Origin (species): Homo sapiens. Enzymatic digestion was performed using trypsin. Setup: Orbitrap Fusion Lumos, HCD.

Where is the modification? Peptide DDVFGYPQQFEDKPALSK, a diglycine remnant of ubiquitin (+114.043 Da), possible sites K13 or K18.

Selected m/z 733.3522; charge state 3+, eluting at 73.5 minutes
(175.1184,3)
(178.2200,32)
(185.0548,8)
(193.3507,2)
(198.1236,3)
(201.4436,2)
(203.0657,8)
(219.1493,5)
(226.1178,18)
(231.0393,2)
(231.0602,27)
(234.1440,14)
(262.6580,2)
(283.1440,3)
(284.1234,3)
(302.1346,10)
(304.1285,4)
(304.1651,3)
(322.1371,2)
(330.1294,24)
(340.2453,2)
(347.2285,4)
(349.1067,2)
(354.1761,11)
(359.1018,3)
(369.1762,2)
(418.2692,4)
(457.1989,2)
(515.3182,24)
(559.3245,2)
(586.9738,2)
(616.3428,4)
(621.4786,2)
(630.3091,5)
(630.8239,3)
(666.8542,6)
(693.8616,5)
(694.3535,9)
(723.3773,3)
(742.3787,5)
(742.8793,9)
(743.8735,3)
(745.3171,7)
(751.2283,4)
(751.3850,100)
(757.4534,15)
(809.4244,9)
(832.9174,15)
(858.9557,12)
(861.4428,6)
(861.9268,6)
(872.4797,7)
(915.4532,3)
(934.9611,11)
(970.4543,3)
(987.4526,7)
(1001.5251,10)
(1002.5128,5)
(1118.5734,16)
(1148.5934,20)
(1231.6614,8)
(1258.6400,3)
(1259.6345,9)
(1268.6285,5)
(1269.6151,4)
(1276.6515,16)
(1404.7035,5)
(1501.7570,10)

So it is K13: DDVFGYPQQFEDK[GG]PALSK. Evidence: y2 at 234.1440, y3 at 347.2285 and y5 at 515.3182. Fits K13. Does not fit K18.

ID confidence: very strong, 99%
Assignments:
234.1440 → y2
347.2285 → y3
418.2692 → y4
515.3182 → y5
757.4534 → y6
872.4797 → y7
1001.5251 → y8
1148.5934 → y9
1276.6515 → y10
1404.7035 → y11
1501.7570 → y12
751.3850 → y12²⁺
832.9174 → y13²⁺
934.9611 → y15²⁺
231.0602 → b2
330.1294 → b3
1258.6400 → y10-H2O
1259.6345 → y10-NH3
742.3787 → y12-H2O²⁺
203.0657 → a2
302.1346 → a3
198.1236 → internal PQ-CO
226.1178 → internal PQ
304.1651 → internal VFG
354.1761 → internal PQQ
745.3171 → internal PQQFED